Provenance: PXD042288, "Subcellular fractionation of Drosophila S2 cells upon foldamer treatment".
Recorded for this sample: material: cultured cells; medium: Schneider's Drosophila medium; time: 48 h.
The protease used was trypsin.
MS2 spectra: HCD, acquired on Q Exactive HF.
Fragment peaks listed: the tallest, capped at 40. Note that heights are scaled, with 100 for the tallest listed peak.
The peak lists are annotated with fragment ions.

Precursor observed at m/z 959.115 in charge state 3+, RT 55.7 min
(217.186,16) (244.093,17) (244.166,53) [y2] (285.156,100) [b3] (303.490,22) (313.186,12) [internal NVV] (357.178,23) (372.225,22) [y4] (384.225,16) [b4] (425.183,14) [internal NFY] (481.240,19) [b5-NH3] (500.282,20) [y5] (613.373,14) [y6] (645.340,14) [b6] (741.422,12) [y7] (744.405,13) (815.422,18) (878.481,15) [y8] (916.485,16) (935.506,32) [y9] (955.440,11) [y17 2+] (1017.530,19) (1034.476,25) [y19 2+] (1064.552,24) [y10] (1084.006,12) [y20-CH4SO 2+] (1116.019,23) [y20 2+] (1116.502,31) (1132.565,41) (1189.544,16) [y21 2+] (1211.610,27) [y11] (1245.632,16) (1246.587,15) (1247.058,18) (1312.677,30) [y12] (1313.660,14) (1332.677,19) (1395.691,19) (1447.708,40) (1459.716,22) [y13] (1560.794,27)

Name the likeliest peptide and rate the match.
#1 ANVVNFYSATDSFM[+15.9949]TFEGHQIQGAPK, probability 99%

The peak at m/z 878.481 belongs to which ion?
The ion y8 gives the peak at m/z 878.481; it corresponds to the last 8 residues (HQIQGAPK), charge 1+.

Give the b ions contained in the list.
b3, b4 and b6.

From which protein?
NTF2-related export protein (Ntf-2, Q9VRD6), residues 29 to 54.